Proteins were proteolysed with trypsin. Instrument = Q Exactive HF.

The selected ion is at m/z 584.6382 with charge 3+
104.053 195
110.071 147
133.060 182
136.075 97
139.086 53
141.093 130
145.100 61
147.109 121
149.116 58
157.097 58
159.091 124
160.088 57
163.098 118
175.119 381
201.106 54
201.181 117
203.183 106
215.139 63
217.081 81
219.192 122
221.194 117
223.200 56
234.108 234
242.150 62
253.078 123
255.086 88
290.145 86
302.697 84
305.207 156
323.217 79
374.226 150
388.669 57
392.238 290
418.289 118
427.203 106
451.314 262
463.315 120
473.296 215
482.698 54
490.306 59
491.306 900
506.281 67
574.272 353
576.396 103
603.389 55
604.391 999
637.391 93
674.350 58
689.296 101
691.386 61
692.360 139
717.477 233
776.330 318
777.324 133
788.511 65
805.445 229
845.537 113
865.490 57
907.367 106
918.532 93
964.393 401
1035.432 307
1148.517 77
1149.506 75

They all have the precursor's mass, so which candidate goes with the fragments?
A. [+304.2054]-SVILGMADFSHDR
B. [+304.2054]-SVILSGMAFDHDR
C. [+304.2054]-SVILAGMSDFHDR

[+304.2054]-SVILAGMSDFHDR, option C.

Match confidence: very strong
What each peak is: 104.053: imm. M, 110.071: imm. H, 175.119: y1, 242.150: int(LAG), 290.145: y2, 388.669: y6^2, 392.238: b1, 427.203: y3, 463.315: a2, 473.296: b2-H2O, 482.698: y8^2, 491.306: b2, 574.272: y4, 576.396: a3, 604.391: b3, 689.296: y5, 717.477: b4, 776.330: y6, 788.511: b5, 845.537: b6, 907.367: y7, 964.393: y8, 1035.432: y9, 1148.517: y10